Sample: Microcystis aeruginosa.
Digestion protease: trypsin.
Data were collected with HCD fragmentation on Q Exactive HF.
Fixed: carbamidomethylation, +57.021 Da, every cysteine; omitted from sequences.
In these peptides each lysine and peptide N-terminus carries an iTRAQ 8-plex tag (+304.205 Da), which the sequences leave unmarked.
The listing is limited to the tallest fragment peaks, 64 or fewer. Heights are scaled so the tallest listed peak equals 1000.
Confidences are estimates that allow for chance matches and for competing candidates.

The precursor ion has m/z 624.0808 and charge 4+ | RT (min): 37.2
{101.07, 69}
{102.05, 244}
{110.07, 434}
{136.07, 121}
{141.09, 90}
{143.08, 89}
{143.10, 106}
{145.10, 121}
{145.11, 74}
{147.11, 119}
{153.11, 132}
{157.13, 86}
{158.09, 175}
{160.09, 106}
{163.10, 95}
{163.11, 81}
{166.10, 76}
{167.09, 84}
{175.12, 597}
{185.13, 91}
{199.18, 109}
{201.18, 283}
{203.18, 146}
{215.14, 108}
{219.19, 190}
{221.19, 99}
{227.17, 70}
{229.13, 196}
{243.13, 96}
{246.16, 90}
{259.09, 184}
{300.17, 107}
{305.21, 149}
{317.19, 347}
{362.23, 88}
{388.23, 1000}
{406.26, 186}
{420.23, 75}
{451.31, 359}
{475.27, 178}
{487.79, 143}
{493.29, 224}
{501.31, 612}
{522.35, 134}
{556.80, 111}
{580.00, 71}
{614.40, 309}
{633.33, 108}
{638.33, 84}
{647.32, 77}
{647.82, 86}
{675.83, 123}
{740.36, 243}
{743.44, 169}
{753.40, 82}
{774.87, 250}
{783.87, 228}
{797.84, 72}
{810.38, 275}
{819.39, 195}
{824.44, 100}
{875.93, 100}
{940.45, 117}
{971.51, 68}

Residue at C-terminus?
Arginine, R.

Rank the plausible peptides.
TSPYAFQGHGESALELLAAAR
Certainty: very strong, 99%

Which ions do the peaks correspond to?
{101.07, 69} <immonium Q>
{102.05, 244} <immonium E>
{110.07, 434} <immonium H>
{136.07, 121} <immonium Y>
{141.09, 90} <?>
{143.08, 89} <internal AA>
{143.10, 106} <?>
{145.10, 121} <?>
{145.11, 74} <?>
{147.11, 119} <?>
{153.11, 132} <?>
{157.13, 86} <internal AL-CO>
{158.09, 175} <y1-NH3>
{160.09, 106} <?>
{163.10, 95} <?>
{163.11, 81} <?>
{166.10, 76} <?>
{167.09, 84} <?>
{175.12, 597} <y1>
{185.13, 91} <internal AL>
{199.18, 109} <internal LL-CO>
{201.18, 283} <?>
{203.18, 146} <?>
{215.14, 108} <internal LE-CO>
{219.19, 190} <?>
{221.19, 99} <?>
{227.17, 70} <internal LL>
{229.13, 196} <y2-NH3>
{243.13, 96} <internal LE>
{246.16, 90} <y2>
{259.09, 184} <?>
{300.17, 107} <y3-NH3>
{305.21, 149} <tag ion>
{317.19, 347} <y3>
{362.23, 88} <?>
{388.23, 1000} <y4>
{406.26, 186} <b1>
{420.23, 75} <?>
{451.31, 359} <?>
{475.27, 178} <b2-H2O>
{487.79, 143} <?>
{493.29, 224} <b2>
{501.31, 612} <y5>
{522.35, 134} <?>
{556.80, 111} <?>
{580.00, 71} <?>
{614.40, 309} <y6>
{633.33, 108} <?>
{638.33, 84} <?>
{647.32, 77} <b9²⁺>
{647.82, 86} <b9²⁺ 13C>
{675.83, 123} <b10²⁺>
{740.36, 243} <b11²⁺>
{743.44, 169} <y7>
{753.40, 82} <b4>
{774.87, 250} <b12-H2O²⁺>
{783.87, 228} <b12²⁺>
{797.84, 72} <?>
{810.38, 275} <b13-H2O²⁺>
{819.39, 195} <b13²⁺>
{824.44, 100} <b5>
{875.93, 100} <b14²⁺>
{940.45, 117} <b15²⁺>
{971.51, 68} <b6>

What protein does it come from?
Carboxysome formation protein (ccmA, B0JPE1), residues 141 to 161.

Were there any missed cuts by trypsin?
Count: 0.

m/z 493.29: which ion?
Assignment for m/z 493.29: b2, i.e. the first 2 residues (TS), charge 1+.

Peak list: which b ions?
b1, b2, b4, b5, b6, b9, b10, b11, b12, b13, b14 and b15.